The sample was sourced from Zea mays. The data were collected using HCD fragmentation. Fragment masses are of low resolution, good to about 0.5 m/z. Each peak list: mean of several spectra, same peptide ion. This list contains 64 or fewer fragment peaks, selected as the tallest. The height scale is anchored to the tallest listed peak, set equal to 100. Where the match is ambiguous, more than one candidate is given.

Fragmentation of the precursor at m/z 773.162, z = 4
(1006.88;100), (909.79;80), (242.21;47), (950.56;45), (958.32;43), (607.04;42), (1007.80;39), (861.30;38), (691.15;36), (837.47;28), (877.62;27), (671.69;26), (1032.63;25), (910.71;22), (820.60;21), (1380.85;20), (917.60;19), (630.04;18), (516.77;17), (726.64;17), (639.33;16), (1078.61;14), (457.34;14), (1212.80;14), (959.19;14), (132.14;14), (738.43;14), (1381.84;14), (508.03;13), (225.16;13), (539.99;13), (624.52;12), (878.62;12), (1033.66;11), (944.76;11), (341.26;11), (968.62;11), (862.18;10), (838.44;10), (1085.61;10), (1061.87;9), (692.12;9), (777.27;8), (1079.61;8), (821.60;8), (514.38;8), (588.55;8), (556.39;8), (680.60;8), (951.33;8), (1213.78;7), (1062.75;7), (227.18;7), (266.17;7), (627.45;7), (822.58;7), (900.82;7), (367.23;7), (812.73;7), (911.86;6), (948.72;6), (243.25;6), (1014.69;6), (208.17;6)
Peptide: LQVADNATHQPPPPATAPAPTHGPVPAALPR
P(correct): 99%
PTMs: none | Molecular formula: C138H217N41O40 | Intensity explained: 69% | Bond coverage: 16 of 30
Interpreted peaks: b2-NH3 = 225.16 | b2 = 242.21 | b3 = 341.26 | y3-H2O = 367.23 | y10^2 = 508.03 | b10^2 = 539.99 | b11^2 = 588.55 | y19^3 or y12^2 = 607.04 | y6 = 624.52 | y20^3 = 639.33 | y21^3 = 671.69 | y14^2 = 691.15 | y15^2 = 726.64 | b22^3 = 738.43 | y16^2 = 777.27 | y17^2 = 812.73 | y8 = 820.60 | y8 isotope = 821.60 | y18^2 = 861.30 | y9 = 877.62 | y9 isotope = 878.62 | y19-H2O^2 = 900.82 | y19^2 = 909.79 | y28^3 = 917.60 | b9 = 950.56 | y20^2 = 958.32 | y21^2 = 1006.88 | y10 = 1014.69 | y22-H2O^2 = 1061.87 | b10 = 1078.61 | b10 isotope = 1079.61 | y12 = 1212.80 | y12 isotope = 1213.78 | y14 = 1380.85 | y14 isotope = 1381.84